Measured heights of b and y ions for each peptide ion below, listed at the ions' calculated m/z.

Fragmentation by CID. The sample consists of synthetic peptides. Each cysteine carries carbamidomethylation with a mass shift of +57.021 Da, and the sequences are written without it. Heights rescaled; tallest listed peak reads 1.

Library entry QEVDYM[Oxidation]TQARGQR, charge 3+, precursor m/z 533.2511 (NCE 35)
175.119  0.03 [y1]
258.108  0.06 [b2]
294.172  0.05 [y5++]
303.178  0.03 [y2]
357.177  0.13 [b3]
358.202  0.05 [y6++]
360.199  0.03 [y3]
408.725  0.26 [y7++]
472.204  0.04 [b4]
482.243  0.42 [y8++]
516.300  0.17 [y4]
563.775  0.47 [y9++]
587.337  0.02 [y5]
621.288  1.00 [y10++]
635.267  0.05 [b5]
648.288  0.04 [b11++]
670.822  0.41 [y11++]
712.317  0.04 [b12++]
715.396  0.01 [y6]
735.344  0.55 [y12++]
782.303  0.02 [b6]
816.443  0.01 [y7]
883.350  0.01 [b7]
963.479  0.01 [y8]
1011.409  0.01 [b8]
1340.638  0.01 [y11]

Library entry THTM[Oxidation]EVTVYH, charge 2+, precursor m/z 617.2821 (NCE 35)
239.114  0.52 [b2]
319.140  0.58 [y2]
340.162  0.11 [b3]
358.158  0.01 [b6++]
418.208  0.13 [y3]
487.197  0.23 [b4]
498.229  0.18 [y8++]
519.256  0.42 [y4]
539.747  0.72 [b9++]
566.758  0.28 [y9++]
715.308  0.24 [b6]
747.367  0.11 [y6]
816.356  0.16 [b7]
894.403  0.27 [y7]
915.424  0.44 [b8]
995.450  1.00 [y8]
1078.487  0.81 [b9]
1132.509  0.02 [y9]

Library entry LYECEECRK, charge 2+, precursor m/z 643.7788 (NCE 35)
277.155  0.20 [b2]
296.647  0.01 [y4++]
303.214  0.05 [y2]
361.169  0.01 [y5++]
406.197  0.07 [b3]
441.184  0.28 [y6++]
463.245  0.29 [y3]
505.705  0.72 [y7++]
566.228  0.04 [b4]
570.726  0.02 [b8++]
587.237  1.00 [y8++]
592.287  0.34 [y4]
695.271  0.03 [b5]
721.330  0.29 [y5]
824.313  0.04 [b6]
881.360  0.65 [y6]
984.344  0.01 [b7]
1010.403  0.63 [y7]
1140.445  0.09 [b8]
1173.466  0.04 [y8]